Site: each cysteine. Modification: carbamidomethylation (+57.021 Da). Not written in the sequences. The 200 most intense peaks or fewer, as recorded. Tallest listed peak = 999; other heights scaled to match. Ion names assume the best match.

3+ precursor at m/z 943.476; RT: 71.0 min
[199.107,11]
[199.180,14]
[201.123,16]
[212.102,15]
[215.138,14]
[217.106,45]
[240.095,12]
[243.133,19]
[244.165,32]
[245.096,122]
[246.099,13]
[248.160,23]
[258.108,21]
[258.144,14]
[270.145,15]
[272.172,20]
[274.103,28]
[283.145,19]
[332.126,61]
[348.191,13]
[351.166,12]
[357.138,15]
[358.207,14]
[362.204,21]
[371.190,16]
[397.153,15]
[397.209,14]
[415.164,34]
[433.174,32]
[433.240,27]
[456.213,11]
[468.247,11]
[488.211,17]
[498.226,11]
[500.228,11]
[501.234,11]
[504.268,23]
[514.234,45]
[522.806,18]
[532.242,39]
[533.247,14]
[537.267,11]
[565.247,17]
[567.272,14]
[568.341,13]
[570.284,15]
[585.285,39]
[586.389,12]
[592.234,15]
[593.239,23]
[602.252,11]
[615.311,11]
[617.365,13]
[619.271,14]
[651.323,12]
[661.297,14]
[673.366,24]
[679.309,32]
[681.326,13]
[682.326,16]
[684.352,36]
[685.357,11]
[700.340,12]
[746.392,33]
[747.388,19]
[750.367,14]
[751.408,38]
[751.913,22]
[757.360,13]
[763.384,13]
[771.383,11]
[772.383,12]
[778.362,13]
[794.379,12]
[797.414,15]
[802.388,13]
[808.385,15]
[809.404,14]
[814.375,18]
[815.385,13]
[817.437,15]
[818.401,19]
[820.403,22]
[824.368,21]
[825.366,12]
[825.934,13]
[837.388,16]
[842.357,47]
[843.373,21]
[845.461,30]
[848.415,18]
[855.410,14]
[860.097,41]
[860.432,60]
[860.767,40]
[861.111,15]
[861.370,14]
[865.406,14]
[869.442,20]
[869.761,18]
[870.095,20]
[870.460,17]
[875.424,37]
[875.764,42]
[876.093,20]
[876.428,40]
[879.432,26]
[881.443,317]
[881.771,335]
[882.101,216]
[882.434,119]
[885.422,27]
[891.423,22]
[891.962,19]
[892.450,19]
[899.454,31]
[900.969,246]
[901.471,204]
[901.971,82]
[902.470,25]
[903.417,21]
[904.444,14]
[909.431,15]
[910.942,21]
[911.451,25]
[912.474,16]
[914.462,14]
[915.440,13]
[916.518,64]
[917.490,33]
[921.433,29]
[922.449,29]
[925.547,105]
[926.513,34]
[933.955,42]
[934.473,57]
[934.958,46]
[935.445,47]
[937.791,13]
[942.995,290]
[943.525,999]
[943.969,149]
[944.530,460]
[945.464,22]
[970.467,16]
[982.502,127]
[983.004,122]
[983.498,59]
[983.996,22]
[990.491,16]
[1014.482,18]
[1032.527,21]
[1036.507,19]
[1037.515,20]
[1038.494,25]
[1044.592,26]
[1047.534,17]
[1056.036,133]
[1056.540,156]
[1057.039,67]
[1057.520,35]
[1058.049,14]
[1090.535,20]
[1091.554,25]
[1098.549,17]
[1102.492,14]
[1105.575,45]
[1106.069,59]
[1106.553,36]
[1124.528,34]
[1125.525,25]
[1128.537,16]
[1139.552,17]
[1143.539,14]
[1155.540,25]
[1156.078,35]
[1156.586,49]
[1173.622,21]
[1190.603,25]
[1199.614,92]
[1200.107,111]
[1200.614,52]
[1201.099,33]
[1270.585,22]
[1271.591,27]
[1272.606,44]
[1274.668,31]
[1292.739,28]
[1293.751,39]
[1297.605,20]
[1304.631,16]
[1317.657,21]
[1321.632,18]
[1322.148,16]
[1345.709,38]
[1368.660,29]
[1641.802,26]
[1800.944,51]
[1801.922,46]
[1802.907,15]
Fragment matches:
y(2) +TK: 248.16
y(3) +N: 362.20
y(4) +A: 433.24
y(5) +A: 504.27
y(6) +L: 617.37
y(7) +E: 746.39
y(8) +V: 845.46
y(9) +A: 916.52
y(10) +K: 1044.59
y(10)^2: 522.81
y(11) +E: 1173.62
y(12) +T: 1274.67
y(13) +A: 1345.71
y(13)^2: 673.37
y(15)^2 +GV: 751.41
y(18) +PSD: 1800.94
y(18)^2: 900.97
y(19)^2 +Y: 982.50
y(20)^2 +F: 1056.04
y(21)^2 +V: 1105.58
y(22)^2 +T: 1156.08
y(23)^2 +S: 1199.61
y(25)^2 +PM[Oxidation]: 1321.63
y(26)^3 +V: 914.46
b(6): 619.27
b(8) +VF: 865.41
y(18)-H2O^2: 891.96
y(18)-NH3^2: 892.45
y(20)-NH3^2: 1047.53
y(23)-H2O^2: 1190.60
b(7)-H2O: 700.34
precursor-NH3^3: 937.79
internal-PM[Oxidation]S: 332.13
internal-TVF: 348.19
internal-PSDG: 357.14
internal-PM[Oxidation]ST: 433.17
internal-PM[Oxidation]STV: 532.24
internal-PM[Oxidation]STVF: 679.31
internal-PM[Oxidation]STV+i: 533.25
y(15)^2+i: 751.91
y(18)^2+i: 901.47
y(18)^2+2i: 901.97
y(18)^2+3i: 902.47
y(19)^2+i: 983.00
y(19)^2+2i: 983.50
y(19)^2+3i: 984.00
y(20)^2+i: 1056.54
y(20)^2+2i: 1057.04
y(21)^2+i: 1106.07
y(22)^2+i: 1156.59
y(23)^2+i: 1200.11
y(23)^2+2i: 1200.61
Putative IDs:
- SVPM[Oxidation]STVFYPSDGVATEKAVELAANTK (almost certain, 99%)
PTMs: oxidation on M4
Elemental formula: C124H198N30O43S
Explained intensity: 30%
Bonds covered: 21 of 26
Organism: Mus musculus

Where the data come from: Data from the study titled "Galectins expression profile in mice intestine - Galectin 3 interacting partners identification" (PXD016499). Origin (species): Mus musculus. Recorded for this sample: strain: C57BL/6; material: jejunum enterocytes. The protease here was trypsin. Peptides were fragmented with HCD.